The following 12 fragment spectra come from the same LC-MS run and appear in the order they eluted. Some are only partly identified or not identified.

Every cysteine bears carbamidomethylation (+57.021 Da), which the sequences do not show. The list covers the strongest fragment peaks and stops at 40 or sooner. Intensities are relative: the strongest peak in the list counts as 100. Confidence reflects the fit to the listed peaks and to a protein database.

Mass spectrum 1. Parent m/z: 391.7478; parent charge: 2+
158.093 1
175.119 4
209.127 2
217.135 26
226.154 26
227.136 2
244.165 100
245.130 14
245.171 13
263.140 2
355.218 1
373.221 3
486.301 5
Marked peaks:
175.119 → y1
486.301 → y4
158.093 → y1-NH3
Candidate: APKPTLR
Est. probability: 90%
Cleavages seen: 2 of 6

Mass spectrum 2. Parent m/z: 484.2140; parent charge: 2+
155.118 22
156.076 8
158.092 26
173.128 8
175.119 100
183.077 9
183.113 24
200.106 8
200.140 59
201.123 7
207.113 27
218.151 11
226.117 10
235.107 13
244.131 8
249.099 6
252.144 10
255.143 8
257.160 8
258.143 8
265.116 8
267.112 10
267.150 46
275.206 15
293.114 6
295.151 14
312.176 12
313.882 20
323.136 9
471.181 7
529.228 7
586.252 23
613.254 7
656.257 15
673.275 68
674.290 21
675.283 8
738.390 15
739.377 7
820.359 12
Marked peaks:
175.119 → y1
312.176 → y2
529.228 → y4
265.116 → y4²⁺
586.252 → y5
673.275 → y6
820.359 → y7
656.257 → b6
158.092 → y1-NH3
295.151 → y2-NH3
267.150 → a2
207.113 → internal FS-CO
235.107 → internal FS
Candidate: FFSGGCHR
Est. probability: 99%
Cleavages seen: 6 of 7

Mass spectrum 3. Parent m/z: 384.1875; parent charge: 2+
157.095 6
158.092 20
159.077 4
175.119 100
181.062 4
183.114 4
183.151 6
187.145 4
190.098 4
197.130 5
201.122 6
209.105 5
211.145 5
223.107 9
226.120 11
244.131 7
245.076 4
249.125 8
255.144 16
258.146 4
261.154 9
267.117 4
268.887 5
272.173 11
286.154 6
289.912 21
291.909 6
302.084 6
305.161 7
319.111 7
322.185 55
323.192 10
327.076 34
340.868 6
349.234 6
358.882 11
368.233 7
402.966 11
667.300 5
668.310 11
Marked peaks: no ion series assigned
Candidate: no peptide assigned

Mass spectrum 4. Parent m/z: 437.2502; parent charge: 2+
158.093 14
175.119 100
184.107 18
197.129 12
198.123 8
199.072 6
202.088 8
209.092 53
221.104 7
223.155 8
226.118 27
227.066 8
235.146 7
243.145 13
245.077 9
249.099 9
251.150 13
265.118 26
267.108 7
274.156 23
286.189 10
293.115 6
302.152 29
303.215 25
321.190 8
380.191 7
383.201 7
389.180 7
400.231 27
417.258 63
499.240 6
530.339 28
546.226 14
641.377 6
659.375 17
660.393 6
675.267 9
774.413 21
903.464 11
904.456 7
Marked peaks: no ion series assigned
Candidate: no peptide assigned

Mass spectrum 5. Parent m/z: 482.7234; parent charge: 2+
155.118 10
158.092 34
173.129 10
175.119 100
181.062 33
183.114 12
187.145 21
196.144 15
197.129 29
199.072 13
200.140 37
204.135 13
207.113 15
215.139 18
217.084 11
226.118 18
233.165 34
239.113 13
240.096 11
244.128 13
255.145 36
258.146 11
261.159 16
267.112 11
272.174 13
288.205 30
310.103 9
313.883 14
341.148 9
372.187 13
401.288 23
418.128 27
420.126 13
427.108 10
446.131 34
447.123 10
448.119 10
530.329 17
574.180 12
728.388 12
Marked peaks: no ion series assigned
Candidate: no reliable match

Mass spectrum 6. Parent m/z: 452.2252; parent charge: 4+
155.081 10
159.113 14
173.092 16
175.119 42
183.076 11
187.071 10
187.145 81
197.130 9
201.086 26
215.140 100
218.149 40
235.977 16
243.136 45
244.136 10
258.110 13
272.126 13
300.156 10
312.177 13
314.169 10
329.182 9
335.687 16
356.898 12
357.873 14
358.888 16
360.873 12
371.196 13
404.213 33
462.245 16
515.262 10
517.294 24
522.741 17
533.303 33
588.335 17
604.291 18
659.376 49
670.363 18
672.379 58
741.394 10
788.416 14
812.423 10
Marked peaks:
175.119 → y1
670.363 → y6
741.394 → y7
371.196 → y7²⁺
812.423 → y8
Candidate: [+42.0106]-AGGGAGDPGLGAAAAPAPETR
Est. probability: 60%
Further peaks fit a co-eluting peptide: LEAALGEAK, 2+, precursor 451.25. Ions: y2 218.149, b2 243.136, b3 314.169, y4 404.213, y5 517.294, y6 588.335, y7 659.376, y8 788.416

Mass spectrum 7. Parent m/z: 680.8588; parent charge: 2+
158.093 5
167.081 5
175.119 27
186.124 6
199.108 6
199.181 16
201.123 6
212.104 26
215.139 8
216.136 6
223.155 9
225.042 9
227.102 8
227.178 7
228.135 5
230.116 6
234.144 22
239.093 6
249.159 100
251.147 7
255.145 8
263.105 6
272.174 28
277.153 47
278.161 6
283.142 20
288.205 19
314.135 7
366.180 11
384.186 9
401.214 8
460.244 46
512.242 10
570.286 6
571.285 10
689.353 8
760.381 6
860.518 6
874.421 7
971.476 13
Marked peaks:
234.144 → y2
460.244 → y4
760.381 → y7
874.421 → y8
971.476 → y9
277.153 → b2
216.136 → y2-H2O
570.286 → y5-H2O
249.159 → a2
199.108 → internal PE-CO
212.104 → internal PN
227.102 → internal PE
314.135 → internal PES
384.186 → internal PNAT
512.242 → internal PNATQ
Candidate: YLIPNATQPESK
Est. probability: 99%
Cleavages seen: 6 of 11

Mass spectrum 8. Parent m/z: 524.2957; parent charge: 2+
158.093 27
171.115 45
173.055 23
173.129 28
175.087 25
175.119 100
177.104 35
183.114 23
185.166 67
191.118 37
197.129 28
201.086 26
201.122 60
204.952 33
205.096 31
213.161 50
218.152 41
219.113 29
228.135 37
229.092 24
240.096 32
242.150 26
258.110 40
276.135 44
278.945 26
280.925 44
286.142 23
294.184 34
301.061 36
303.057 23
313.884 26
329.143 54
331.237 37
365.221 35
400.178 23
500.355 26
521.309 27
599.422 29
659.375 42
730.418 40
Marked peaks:
218.152 → y2
331.237 → y3
659.375 → y6
730.418 → y7
171.115 → b2
201.122 → y2-NH3
Candidate: IGFAAEQLAK
Est. probability: 99%
Cleavages seen: 5 of 9

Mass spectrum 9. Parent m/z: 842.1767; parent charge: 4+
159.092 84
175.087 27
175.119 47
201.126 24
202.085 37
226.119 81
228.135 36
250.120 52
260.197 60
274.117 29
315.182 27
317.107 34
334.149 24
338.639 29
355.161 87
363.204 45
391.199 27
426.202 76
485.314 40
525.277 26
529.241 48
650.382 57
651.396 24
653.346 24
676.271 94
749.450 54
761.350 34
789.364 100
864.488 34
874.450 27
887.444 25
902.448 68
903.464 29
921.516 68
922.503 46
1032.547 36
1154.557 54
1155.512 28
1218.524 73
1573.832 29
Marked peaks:
260.197 → y2
650.382 → y6
749.450 → y7
864.488 → y8
921.516 → y9
525.277 → y10²⁺
1573.832 → y15
529.241 → b4
676.271 → b5
338.639 → b5²⁺
789.364 → b6
902.448 → b7
1218.524 → b10
1032.547 → y10-NH3
874.450 → a7
226.119 → internal PQ
228.135 → internal LN
315.182 → internal WK
317.107 → internal NSD
355.161 → internal PQE
391.199 → internal VGSF
159.092 → imm(W)
Candidate: NREEM[+15.9949]LLNSDIFWKPQEAVQGDVGSFVLK
Est. probability: 90%
Cleavages seen: 12 of 28

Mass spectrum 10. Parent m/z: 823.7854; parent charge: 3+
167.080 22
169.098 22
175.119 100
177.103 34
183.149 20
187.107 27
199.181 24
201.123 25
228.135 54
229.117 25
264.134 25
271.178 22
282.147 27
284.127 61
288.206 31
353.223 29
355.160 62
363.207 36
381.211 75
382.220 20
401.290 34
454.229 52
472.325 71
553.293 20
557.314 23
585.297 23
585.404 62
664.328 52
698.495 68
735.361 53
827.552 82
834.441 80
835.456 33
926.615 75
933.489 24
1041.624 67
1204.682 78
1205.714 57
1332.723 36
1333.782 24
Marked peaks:
175.119 → y1
288.206 → y2
401.290 → y3
472.325 → y4
585.404 → y5
698.495 → y6
926.615 → y8
1041.624 → y9
1204.682 → y10
585.297 → b6
271.178 → y2-NH3
177.103 → a2
264.134 → internal PPS-H2O
282.147 → internal PPS
284.127 → internal PAD
355.160 → internal PADA
381.211 → internal PPSV
454.229 → internal PADAV
Candidate: GFPPSVPADAVVQYDVELIALIR
Est. probability: 90%
Cleavages seen: 10 of 22

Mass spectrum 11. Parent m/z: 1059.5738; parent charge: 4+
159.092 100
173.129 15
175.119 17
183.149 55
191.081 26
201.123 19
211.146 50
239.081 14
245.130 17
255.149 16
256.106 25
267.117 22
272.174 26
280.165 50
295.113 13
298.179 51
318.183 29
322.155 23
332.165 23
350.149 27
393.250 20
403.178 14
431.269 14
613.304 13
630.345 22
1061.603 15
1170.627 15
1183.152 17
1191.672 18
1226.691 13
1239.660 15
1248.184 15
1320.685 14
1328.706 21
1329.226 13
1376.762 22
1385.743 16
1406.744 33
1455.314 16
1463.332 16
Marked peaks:
175.119 → y1
630.345 → y5
1406.744 → b23²⁺
1455.314 → b24²⁺
1061.603 → y17-NH3²⁺
256.106 → b2-H2O
403.178 → b3-H2O
613.304 → b5-H2O
280.165 → internal PLS-H2O
298.179 → internal PLS
318.183 → internal IGF
332.165 → internal SLM
159.092 → imm(W)
Candidate: WSFPLSLMYWIGFLLEIVSFLLRPIYTYRPPFNR
Est. probability: 60%

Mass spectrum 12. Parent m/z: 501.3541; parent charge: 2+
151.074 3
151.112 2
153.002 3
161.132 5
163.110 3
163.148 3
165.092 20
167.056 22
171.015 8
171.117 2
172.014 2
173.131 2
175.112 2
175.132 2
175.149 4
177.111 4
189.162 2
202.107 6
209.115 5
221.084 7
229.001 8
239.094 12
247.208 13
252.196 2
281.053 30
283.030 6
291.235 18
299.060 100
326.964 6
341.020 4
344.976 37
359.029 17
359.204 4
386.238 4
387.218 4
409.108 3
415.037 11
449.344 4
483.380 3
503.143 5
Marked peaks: no ion series assigned
Candidate: no reliable match

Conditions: Origin (species): Homo sapiens. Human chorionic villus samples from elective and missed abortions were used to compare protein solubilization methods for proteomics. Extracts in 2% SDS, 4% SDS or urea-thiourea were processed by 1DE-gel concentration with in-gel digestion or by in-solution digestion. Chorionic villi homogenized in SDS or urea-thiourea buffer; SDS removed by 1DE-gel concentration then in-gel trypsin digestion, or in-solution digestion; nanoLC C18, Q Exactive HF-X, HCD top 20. Sample details: material: chorionic villus. Digestion: trypsin.